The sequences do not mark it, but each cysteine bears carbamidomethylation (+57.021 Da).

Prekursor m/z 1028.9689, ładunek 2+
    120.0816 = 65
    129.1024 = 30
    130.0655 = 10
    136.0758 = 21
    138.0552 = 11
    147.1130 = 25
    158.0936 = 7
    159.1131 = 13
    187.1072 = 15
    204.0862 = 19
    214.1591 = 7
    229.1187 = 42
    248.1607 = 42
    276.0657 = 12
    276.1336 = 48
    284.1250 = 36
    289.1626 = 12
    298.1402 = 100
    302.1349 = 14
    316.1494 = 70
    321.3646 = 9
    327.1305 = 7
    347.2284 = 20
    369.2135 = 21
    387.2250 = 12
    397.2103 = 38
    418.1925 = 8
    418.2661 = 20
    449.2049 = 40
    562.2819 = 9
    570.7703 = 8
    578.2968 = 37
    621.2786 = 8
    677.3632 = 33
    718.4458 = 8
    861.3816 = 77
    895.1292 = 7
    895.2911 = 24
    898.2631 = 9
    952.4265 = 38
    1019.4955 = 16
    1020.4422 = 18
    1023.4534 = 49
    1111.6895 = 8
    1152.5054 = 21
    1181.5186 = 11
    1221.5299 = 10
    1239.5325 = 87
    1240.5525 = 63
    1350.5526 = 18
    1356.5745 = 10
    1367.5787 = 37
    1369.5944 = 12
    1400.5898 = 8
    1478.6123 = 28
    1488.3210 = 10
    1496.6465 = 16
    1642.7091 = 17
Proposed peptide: IDSVFQQSEACDVCAVTK
Posterior probability: 99%
Modified residues: only the fixed ones
Chemical formula: C85H137N23O32S2
Theoretical neutral mass: 2055.9241 Da
Error: -0.4 ppm
Bonds covered: 15 of 17
Observed mass: 2055.923 Da
Ions assigned:
    120.0816 = 65 "imm. F"
    129.1024 = 30 "y1-H2O"
    130.0655 = 10 "unassigned"
    136.0758 = 21 "unassigned"
    138.0552 = 11 "unassigned"
    147.1130 = 25 "y1"
    158.0936 = 7 "unassigned"
    159.1131 = 13 "internal-SV-CO"
    187.1072 = 15 "internal-SV"
    204.0862 = 19 "unassigned"
    214.1591 = 7 "unassigned"
    229.1187 = 42 "b2"
    248.1607 = 42 "y2"
    276.0657 = 12 "internal-CD"
    276.1336 = 48 "internal-FQ"
    284.1250 = 36 "internal-DSV-H2O"
    289.1626 = 12 "unassigned"
    298.1402 = 100 "b3-H2O"
    302.1349 = 14 "internal-DSV"
    316.1494 = 70 "b3"
    321.3646 = 9 "unassigned"
    327.1305 = 7 "unassigned"
    347.2284 = 20 "y3"
    369.2135 = 21 "unassigned"
    387.2250 = 12 "unassigned"
    397.2103 = 38 "b4-H2O"
    418.1925 = 8 "unassigned"
    418.2661 = 20 "y4"
    449.2049 = 40 "internal-DSVF"
    562.2819 = 9 "b5"
    570.7703 = 8 "unassigned"
    578.2968 = 37 "y5"
    621.2786 = 8 "unassigned"
    677.3632 = 33 "y6"
    718.4458 = 8 "unassigned"
    861.3816 = 77 "unassigned"
    895.1292 = 7 "unassigned"
    895.2911 = 24 "unassigned"
    898.2631 = 9 "unassigned"
    952.4265 = 38 "y8"
    1019.4955 = 16 "unassigned"
    1020.4422 = 18 "precursor-NH3(2+)"
    1023.4534 = 49 "y9"
    1111.6895 = 8 "unassigned"
    1152.5054 = 21 "y10"
    1181.5186 = 11 "unassigned"
    1221.5299 = 10 "y11-H2O"
    1239.5325 = 87 "y11"
    1240.5525 = 63 "unassigned"
    1350.5526 = 18 "y12-NH3"
    1356.5745 = 10 "unassigned"
    1367.5787 = 37 "y12"
    1369.5944 = 12 "unassigned"
    1400.5898 = 8 "unassigned"
    1478.6123 = 28 "y13-NH3"
    1488.3210 = 10 "unassigned"
    1496.6465 = 16 "unassigned"
    1642.7091 = 17 "y14"

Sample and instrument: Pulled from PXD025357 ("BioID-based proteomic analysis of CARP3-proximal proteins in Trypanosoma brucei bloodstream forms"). In terms of species, the sample is from Trypanosoma brucei. Protein digestion was performed with trypsin. MS instrument: Q Exactive. Charge deconvolution was applied to those fragments whose charge was readable.